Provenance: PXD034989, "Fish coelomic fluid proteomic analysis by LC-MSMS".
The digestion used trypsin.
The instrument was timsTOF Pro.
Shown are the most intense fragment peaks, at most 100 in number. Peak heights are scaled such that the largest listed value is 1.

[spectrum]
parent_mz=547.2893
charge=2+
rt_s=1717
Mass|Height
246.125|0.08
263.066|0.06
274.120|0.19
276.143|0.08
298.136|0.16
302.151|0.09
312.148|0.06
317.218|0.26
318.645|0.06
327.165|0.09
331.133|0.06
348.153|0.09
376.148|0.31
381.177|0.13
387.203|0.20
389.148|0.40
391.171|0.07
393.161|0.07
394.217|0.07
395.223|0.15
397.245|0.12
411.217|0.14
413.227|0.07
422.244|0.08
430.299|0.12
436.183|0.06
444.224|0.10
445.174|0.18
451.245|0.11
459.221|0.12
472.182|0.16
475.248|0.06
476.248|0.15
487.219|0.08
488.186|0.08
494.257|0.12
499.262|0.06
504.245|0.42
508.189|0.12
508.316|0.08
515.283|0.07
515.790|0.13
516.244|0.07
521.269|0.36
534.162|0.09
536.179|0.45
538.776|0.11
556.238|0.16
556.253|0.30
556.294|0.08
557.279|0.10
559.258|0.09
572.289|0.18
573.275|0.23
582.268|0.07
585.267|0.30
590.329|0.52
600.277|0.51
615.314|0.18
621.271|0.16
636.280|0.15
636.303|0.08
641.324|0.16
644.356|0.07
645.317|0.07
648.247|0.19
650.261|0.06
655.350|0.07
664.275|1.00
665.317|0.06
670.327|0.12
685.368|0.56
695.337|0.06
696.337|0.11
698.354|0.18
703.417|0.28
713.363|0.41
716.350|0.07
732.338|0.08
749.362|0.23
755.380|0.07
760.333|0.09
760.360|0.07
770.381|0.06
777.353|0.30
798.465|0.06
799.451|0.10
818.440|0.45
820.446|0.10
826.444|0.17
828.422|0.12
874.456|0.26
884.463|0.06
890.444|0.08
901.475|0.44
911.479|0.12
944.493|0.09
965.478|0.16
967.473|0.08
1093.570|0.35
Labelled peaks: 317.22: y3 +LGK, 430.30: y4 +L, 590.33: y5 +C(cam), 703.42: y6 +L, 818.44: y7 +D, 965.48: y8 +M(ox), 504.25: b4, 664.28: b5 +C(cam), 777.35: b6 +L, 890.44: b7 +L, 901.48: y8-64, 327.17: b3-64, 487.22: b4-17, 600.28: b5-64, 713.36: b6-64, 760.33: b6-17, 826.44: b7-64, 476.25: a4, 636.28: a5, 749.36: a6, 538.78: precursor-17^2, 1093.57: precursor, 387.20: int(LC(cam)L), 389.15: int(DLC(cam)), 444.22: int(C(cam)LLG), 536.18: int(M(ox)DLC(cam))
Hits:
- KM(ox)DLC(cam)LLGK	0.99
Modifications: oxidation on M2 and carbamidomethylation on C5
Molecular formula: C46H84N12O14S2
Share of listed intensity explained: 46%
Bonds covered: 7 of 8
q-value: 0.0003
Protein: Plasma retinol-binding protein II (rbp4, A0A8C9X4P9)
Precursor neutral mass: 1092.564 Da